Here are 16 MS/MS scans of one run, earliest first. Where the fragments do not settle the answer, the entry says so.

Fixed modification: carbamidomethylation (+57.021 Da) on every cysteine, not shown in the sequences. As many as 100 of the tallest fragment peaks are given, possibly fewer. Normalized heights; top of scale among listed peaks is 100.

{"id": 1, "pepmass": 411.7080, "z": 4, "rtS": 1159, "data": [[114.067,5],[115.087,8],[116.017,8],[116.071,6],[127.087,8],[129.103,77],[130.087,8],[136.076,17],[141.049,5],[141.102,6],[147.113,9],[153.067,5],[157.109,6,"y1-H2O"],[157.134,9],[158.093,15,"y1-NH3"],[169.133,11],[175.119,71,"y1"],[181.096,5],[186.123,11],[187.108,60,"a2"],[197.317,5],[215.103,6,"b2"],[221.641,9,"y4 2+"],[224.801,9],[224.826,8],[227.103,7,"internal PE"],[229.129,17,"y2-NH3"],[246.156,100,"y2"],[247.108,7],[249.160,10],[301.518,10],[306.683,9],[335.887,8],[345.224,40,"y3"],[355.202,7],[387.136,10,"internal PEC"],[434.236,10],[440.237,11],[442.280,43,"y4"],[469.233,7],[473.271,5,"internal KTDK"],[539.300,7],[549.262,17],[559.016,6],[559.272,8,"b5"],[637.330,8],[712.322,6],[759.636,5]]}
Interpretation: DVKTDKPECEPVAR
Estimated confidence: 90%
Alternative assignments: none

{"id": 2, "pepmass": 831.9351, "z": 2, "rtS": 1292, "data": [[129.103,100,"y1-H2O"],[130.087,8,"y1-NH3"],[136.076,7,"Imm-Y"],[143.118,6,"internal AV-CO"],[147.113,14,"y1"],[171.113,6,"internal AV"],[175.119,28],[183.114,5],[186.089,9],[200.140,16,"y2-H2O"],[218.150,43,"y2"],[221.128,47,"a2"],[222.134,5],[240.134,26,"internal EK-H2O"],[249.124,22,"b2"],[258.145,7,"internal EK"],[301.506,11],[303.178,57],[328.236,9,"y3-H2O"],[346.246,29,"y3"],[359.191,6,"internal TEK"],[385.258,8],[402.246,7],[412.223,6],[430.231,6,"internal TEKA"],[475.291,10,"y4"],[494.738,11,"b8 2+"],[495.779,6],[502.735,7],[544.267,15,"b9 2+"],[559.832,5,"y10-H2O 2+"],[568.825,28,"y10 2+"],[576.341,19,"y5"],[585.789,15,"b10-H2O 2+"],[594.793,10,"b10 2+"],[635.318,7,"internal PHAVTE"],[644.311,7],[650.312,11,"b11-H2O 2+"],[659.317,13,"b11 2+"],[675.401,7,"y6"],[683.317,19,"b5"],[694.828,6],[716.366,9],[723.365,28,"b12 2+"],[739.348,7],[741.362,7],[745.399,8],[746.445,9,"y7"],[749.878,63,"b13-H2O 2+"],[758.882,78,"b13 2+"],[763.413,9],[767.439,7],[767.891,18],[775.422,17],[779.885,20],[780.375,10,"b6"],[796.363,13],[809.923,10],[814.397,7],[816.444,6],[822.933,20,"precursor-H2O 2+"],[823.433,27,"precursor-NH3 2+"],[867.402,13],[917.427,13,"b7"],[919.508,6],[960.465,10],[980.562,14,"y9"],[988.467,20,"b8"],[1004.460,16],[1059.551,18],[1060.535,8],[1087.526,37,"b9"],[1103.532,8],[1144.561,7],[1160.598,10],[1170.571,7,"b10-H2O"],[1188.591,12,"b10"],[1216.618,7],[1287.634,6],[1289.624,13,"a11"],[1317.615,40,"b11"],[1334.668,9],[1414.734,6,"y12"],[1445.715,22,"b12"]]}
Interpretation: TFYDRPHAVTEKAK
Estimated confidence: 99%
Alternative assignments: none

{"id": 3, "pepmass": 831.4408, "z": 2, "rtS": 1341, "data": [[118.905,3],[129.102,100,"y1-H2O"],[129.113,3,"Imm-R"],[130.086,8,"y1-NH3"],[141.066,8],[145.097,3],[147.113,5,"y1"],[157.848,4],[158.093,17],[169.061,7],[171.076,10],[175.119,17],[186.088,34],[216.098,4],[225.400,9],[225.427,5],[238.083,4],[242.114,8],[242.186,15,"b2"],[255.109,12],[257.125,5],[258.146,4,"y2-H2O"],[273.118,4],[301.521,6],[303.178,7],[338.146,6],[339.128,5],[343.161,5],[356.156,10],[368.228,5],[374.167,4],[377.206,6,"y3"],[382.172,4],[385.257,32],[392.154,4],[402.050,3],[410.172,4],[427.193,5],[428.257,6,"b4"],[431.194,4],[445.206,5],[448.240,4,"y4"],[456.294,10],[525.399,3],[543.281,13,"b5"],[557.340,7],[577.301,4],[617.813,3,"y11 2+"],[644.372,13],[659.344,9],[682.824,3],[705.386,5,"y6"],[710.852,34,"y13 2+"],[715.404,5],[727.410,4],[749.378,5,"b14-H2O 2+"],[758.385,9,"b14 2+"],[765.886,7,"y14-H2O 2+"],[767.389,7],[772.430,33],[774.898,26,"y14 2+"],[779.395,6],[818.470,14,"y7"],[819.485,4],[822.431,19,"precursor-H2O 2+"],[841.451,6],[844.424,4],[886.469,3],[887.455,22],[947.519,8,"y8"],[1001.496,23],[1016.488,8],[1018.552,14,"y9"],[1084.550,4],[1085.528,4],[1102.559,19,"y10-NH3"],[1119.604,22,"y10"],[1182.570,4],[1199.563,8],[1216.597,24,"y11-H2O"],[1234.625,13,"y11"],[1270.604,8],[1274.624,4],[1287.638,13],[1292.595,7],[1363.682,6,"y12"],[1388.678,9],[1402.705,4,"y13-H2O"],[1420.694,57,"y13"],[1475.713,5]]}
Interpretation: LKGEDTAEIRTATEK
Estimated confidence: 99%
Alternative assignments: none

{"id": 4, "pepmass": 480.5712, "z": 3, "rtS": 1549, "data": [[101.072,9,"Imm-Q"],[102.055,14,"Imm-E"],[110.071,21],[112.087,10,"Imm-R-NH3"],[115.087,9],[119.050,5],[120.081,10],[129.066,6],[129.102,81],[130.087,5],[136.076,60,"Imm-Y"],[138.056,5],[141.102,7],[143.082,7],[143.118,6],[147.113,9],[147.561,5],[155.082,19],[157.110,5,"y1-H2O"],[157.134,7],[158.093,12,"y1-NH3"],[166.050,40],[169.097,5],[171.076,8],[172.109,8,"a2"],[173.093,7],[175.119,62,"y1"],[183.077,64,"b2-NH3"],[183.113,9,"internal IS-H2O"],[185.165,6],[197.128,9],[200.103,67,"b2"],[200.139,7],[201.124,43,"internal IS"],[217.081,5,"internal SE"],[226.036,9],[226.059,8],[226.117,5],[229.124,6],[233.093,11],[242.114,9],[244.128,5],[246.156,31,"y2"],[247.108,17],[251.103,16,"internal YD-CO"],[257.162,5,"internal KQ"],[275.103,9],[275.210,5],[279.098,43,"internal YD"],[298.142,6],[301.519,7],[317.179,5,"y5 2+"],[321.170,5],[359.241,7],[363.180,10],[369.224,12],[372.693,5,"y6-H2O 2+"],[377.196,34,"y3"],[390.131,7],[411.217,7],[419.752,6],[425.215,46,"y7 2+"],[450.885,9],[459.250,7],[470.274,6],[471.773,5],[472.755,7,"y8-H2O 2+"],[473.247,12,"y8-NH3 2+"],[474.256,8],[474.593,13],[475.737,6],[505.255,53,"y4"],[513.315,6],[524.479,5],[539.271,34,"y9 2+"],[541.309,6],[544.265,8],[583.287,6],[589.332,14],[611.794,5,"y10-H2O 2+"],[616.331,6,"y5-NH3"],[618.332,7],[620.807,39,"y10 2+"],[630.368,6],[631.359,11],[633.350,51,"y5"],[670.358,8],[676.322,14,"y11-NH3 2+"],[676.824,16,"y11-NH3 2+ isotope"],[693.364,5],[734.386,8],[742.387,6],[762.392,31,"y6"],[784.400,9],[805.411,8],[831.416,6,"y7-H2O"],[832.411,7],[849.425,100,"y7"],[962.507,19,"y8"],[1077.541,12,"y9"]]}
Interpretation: AQYDISEKQMAR
Estimated confidence: 99%
Alternative assignments: none

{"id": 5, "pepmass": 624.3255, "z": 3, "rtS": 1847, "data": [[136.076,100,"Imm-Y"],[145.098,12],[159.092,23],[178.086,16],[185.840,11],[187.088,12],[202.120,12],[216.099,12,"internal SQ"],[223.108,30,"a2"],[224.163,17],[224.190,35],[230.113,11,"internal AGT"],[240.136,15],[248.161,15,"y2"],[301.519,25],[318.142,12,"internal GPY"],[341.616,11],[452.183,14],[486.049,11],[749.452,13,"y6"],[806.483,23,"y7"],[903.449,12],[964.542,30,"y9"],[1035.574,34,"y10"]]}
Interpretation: YSQEAGTVAGTGPYKITK
Estimated confidence: 90%
Alternative assignments: none

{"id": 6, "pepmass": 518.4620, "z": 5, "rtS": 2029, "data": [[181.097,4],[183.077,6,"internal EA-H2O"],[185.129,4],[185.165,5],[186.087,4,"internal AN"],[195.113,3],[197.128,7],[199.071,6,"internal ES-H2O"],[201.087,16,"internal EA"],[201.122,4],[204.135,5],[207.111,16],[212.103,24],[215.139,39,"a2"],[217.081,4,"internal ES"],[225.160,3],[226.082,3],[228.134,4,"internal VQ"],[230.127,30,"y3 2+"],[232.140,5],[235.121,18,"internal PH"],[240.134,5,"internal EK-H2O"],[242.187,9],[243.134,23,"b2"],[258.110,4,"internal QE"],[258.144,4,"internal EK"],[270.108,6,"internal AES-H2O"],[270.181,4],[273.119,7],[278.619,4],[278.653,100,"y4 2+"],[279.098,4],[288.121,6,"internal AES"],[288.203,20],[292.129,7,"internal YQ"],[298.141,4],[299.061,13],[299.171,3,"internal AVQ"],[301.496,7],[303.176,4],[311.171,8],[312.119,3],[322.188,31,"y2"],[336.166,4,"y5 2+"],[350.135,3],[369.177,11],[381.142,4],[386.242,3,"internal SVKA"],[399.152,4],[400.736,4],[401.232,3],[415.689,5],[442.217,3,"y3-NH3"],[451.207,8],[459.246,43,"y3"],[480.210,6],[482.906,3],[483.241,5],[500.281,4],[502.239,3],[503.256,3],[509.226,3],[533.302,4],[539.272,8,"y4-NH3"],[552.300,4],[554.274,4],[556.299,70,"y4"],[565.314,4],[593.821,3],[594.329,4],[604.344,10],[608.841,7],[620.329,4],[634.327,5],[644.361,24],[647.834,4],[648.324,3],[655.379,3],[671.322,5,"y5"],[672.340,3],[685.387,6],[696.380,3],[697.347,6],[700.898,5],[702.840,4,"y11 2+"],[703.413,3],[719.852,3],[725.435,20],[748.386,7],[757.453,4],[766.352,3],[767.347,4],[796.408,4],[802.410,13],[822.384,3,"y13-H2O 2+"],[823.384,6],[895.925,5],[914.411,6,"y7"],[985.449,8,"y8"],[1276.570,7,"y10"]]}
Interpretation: IEAESVKAVQEKYQANEDPHFR
Estimated confidence: 90%
Alternative assignments: none

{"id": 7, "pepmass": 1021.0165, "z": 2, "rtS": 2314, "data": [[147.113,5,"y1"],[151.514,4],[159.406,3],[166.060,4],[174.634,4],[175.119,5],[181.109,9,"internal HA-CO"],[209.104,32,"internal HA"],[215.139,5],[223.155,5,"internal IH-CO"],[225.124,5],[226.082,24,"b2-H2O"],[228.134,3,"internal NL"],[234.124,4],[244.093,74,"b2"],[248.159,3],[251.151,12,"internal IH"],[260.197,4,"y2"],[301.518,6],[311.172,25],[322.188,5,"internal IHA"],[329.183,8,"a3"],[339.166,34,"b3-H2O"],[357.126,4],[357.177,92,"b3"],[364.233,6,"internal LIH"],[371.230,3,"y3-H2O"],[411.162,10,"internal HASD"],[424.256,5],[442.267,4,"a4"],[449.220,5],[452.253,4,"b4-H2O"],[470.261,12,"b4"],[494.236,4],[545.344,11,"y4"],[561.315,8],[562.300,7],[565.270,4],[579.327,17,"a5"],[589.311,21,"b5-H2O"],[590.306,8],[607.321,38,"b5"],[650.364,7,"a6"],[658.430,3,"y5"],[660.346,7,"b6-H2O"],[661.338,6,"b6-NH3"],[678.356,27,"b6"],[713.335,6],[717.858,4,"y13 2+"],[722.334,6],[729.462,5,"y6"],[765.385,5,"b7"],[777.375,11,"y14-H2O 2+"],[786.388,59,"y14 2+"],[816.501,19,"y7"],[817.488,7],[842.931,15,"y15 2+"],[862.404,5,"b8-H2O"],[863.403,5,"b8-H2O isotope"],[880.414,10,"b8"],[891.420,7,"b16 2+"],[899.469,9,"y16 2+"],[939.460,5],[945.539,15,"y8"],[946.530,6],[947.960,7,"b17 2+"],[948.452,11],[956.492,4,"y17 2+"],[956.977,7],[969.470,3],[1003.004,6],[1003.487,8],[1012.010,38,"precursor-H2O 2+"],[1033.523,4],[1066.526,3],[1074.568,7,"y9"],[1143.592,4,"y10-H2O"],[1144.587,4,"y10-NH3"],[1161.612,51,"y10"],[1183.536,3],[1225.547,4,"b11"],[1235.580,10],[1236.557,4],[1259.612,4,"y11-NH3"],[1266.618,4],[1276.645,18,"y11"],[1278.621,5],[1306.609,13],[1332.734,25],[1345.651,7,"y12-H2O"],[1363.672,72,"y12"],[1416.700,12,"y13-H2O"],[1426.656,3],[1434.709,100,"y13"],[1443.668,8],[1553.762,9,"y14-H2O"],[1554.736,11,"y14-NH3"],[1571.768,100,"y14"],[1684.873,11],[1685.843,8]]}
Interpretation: ENLIHASDSEESAIRELK
Estimated confidence: 99%
Alternative assignments: none

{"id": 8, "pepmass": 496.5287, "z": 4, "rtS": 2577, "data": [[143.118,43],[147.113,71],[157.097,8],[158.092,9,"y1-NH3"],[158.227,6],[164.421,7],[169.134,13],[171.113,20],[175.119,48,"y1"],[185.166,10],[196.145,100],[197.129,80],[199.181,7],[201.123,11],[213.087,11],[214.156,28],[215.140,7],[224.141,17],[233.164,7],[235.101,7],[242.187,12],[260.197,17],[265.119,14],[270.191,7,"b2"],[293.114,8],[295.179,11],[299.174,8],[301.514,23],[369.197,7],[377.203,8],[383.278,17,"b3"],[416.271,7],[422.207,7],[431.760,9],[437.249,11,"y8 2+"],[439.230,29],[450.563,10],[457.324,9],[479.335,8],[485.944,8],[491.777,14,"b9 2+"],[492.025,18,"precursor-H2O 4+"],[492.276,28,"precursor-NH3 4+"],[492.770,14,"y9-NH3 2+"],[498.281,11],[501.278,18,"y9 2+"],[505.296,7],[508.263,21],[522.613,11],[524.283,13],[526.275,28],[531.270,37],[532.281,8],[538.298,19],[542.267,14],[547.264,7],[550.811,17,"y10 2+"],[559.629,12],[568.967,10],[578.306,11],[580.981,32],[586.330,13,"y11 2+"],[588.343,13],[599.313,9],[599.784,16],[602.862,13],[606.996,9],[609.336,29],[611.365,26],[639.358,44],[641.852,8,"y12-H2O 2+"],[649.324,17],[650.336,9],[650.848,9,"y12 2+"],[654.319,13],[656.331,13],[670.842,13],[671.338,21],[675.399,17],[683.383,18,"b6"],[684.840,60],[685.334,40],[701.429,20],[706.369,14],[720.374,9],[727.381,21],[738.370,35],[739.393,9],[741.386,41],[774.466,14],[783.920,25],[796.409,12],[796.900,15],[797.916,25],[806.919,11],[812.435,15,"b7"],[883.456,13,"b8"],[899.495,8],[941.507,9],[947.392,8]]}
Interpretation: RLIGQDEAVQAVSDAVRR
Estimated confidence: 90%
Alternative assignments: none

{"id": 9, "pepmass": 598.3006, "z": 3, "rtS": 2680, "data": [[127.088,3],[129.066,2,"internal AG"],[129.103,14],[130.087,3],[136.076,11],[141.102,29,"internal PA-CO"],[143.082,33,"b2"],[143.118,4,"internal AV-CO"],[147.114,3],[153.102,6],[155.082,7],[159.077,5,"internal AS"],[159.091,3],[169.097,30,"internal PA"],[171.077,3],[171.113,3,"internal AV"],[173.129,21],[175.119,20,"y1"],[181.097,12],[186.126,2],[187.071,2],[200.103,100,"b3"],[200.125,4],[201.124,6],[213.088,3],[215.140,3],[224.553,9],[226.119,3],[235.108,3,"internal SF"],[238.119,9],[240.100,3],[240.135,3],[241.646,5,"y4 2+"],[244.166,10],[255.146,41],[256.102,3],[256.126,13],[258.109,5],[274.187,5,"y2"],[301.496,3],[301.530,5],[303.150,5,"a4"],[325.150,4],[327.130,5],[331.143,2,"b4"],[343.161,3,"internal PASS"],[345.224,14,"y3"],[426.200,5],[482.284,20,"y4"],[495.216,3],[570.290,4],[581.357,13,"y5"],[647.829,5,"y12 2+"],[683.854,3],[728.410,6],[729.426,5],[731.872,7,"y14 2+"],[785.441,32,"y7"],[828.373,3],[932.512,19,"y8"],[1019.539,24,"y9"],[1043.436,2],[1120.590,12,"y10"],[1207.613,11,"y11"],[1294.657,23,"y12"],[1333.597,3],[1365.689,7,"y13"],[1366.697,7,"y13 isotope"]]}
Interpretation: AAGMPASSTSFGFVHAVR
Estimated confidence: 99%
Alternative assignments: none

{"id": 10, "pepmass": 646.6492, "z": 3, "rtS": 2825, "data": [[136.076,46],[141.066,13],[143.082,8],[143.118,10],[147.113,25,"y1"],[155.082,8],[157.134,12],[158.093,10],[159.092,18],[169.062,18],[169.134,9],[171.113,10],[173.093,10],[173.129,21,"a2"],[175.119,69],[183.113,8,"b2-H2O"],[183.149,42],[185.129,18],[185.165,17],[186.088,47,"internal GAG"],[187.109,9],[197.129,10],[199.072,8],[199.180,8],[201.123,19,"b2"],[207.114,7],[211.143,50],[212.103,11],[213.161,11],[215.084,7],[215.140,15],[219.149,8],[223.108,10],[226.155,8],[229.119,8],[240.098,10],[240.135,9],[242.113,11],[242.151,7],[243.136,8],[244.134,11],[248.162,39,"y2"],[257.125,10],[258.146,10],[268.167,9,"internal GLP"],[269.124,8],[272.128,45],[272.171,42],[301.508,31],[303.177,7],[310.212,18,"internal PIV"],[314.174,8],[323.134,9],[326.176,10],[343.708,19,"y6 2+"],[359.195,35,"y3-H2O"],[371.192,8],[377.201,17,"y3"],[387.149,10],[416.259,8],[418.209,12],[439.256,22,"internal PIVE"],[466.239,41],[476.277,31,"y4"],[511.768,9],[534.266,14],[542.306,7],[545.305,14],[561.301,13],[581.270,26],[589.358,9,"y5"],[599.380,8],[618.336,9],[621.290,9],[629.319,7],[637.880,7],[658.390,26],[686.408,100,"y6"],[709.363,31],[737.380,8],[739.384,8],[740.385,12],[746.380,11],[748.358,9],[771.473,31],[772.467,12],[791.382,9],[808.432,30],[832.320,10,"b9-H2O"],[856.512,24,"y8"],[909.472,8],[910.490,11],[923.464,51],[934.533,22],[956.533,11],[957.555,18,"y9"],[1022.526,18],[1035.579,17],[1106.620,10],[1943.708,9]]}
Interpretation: LSDDM(ox)GAGSMTGLPIVETK
Estimated confidence: 70%
Alternative assignments: LSDDMGAGSM(ox)TGLPIVETK (30%)

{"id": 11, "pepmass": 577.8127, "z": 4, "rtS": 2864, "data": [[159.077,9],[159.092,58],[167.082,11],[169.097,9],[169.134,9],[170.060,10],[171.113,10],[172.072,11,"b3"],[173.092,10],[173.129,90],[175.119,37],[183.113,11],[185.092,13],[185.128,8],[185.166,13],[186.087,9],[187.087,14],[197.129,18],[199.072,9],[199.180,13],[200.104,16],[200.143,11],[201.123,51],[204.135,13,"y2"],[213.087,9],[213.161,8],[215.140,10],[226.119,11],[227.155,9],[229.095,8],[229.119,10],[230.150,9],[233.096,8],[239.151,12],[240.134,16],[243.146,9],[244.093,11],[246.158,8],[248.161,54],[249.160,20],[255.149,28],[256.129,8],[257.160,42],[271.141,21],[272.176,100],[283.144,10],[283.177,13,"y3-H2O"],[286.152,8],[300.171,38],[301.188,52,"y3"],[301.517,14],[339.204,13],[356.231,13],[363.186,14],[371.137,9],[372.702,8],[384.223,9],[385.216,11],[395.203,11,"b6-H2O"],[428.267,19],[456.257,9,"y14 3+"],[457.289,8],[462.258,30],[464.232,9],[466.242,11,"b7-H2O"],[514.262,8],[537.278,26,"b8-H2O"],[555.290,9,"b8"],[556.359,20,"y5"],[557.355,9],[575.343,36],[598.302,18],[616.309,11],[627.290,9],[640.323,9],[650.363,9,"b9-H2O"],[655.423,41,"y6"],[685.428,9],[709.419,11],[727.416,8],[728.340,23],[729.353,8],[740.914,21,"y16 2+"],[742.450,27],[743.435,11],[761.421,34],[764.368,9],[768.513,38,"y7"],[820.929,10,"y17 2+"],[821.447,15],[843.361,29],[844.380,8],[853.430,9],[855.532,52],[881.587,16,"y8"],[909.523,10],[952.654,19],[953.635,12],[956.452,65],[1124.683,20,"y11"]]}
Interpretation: GGGIGAAALCGGGGQGDALIVRVPGK
Estimated confidence: 90%
Alternative assignments: none
Likely also present: EMQKVPSAVWIVDTK (3+), giving 248.161 (y2), 363.186 (y3), 462.258 (y4), 575.343 (y5), 616.309 (b5), 761.421 (y6)

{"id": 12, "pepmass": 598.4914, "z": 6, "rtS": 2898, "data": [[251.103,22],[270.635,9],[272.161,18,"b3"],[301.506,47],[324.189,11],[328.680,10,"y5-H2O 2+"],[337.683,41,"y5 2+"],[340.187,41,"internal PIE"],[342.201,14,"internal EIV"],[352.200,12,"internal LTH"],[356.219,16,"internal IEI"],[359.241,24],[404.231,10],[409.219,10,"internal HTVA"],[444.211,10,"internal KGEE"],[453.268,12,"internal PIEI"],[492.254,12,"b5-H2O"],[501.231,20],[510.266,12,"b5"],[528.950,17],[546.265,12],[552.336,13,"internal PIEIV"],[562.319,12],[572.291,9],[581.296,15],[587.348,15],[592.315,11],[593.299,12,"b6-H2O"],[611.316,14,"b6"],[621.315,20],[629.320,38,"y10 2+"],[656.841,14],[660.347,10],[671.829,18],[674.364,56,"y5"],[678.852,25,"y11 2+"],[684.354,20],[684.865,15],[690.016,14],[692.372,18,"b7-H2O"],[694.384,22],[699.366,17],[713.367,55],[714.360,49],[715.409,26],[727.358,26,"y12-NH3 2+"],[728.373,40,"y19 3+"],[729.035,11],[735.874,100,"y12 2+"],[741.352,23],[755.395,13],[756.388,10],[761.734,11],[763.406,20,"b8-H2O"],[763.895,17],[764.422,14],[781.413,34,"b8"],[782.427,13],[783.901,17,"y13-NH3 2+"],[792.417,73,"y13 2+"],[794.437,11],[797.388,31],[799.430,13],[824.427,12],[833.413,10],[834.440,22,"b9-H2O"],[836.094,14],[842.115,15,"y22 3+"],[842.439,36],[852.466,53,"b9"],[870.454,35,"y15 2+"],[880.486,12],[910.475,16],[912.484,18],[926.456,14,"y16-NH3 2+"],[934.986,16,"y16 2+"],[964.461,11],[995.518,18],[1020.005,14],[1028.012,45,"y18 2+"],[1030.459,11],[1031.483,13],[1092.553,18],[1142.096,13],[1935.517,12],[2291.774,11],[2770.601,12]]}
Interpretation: GTLTHTVAAPIEIVKGEEGVLNVTRPNDERQNK
Estimated confidence: 90%
Alternative assignments: none

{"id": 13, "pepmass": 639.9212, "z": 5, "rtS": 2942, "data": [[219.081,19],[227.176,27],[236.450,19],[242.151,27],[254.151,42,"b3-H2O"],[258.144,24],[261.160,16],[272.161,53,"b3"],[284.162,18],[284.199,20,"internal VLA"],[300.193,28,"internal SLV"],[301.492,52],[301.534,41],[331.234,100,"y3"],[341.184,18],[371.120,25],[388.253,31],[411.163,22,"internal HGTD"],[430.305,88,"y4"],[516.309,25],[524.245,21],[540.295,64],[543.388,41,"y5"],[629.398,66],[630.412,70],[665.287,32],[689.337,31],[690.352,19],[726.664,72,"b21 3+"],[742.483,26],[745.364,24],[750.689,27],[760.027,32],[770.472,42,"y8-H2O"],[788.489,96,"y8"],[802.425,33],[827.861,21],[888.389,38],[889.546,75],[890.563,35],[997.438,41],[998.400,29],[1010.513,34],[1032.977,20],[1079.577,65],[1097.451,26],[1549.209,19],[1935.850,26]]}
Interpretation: ALSMGADKAVHVEDDDLHGTDVMGTSLVLAK
Estimated confidence: 90%
Alternative assignments: none

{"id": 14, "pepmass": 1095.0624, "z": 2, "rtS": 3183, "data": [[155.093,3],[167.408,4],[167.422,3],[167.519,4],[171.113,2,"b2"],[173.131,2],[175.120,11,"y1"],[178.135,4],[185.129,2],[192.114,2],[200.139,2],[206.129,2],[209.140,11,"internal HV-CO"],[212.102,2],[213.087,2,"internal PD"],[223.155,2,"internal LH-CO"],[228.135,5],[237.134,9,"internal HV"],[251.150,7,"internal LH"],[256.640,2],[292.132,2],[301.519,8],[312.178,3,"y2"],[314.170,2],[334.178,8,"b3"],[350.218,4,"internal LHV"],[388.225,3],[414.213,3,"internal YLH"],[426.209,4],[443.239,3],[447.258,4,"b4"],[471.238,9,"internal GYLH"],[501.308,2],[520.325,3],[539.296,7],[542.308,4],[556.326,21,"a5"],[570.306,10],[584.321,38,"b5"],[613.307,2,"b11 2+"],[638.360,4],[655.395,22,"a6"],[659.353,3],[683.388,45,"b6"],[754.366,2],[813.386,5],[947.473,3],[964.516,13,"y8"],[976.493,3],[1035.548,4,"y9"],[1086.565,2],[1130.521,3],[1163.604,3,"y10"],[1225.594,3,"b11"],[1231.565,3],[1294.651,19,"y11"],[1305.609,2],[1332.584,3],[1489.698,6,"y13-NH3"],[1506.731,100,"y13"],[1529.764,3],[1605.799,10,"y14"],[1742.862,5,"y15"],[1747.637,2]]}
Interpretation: LGYLHVPDMQAPGWAQIHR
Estimated confidence: 99%
Alternative assignments: none

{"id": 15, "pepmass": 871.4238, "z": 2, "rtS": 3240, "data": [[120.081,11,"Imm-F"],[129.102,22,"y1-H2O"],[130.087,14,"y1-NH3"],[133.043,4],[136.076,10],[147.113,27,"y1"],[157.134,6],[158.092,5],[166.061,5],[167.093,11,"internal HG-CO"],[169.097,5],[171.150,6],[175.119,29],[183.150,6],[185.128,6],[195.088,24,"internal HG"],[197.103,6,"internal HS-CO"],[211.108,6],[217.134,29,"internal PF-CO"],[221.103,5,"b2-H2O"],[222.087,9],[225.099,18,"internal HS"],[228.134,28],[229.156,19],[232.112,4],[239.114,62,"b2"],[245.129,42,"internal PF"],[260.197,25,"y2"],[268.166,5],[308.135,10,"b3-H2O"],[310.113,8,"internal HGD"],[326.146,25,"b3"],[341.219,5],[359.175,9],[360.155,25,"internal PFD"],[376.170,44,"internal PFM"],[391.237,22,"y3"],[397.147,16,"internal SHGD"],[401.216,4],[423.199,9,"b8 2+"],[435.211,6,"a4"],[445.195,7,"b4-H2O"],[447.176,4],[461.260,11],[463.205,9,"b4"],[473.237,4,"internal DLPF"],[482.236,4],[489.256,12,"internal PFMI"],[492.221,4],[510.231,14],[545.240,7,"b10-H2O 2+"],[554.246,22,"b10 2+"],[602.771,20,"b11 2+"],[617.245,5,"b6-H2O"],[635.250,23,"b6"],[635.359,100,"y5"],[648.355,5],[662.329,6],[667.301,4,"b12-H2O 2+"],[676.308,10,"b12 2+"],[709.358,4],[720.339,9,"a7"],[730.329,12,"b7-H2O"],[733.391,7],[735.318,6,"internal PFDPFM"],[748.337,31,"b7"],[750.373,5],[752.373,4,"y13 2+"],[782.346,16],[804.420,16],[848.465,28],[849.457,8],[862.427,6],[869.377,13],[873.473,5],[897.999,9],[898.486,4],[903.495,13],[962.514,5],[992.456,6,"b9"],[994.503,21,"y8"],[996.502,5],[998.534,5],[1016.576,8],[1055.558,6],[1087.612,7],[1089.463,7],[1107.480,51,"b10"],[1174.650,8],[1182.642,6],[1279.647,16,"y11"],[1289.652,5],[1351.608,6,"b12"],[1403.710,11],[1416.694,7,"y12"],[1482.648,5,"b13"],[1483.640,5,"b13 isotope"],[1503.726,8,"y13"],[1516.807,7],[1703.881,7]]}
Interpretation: THSHGDLPFDPFMIK
Estimated confidence: 99%
Alternative assignments: none

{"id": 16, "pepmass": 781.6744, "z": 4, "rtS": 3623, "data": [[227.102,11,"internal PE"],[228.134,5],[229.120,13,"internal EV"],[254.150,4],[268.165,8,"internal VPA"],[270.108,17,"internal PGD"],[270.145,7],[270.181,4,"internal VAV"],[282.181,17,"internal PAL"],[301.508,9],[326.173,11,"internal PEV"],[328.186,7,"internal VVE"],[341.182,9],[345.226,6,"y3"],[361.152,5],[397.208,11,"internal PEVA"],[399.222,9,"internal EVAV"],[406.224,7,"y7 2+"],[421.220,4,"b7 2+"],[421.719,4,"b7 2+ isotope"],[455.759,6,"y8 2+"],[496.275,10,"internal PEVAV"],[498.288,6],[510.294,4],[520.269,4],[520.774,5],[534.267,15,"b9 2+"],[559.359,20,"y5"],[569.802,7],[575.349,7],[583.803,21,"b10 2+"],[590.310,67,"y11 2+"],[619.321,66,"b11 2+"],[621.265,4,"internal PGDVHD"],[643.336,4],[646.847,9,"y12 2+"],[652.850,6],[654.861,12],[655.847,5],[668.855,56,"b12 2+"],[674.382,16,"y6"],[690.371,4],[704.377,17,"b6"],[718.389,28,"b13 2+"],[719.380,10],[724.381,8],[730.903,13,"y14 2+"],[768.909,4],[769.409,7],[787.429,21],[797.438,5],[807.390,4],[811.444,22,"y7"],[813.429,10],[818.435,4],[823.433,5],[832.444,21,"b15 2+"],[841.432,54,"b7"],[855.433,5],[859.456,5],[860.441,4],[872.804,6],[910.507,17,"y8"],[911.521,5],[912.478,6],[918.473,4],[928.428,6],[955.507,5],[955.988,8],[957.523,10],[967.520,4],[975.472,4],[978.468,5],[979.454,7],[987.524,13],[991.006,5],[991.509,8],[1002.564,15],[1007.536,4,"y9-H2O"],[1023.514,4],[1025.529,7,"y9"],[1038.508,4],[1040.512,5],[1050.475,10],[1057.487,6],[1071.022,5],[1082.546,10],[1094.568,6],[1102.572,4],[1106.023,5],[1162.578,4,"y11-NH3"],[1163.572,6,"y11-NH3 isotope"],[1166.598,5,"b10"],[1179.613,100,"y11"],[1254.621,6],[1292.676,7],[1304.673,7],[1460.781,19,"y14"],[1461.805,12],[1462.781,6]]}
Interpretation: DRFTALHPEVAVVEVPALPGDVHDLTGLR
Estimated confidence: 99%
Alternative assignments: none

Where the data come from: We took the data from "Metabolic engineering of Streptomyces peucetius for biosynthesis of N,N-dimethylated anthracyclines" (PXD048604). Sampled organism(s): Streptomyces peucetius subsp. caesius. The protein sample was treated with trypsin for digestion. Tandem mass spectra were obtained on Q Exactive HF by means of HCD fragmentation.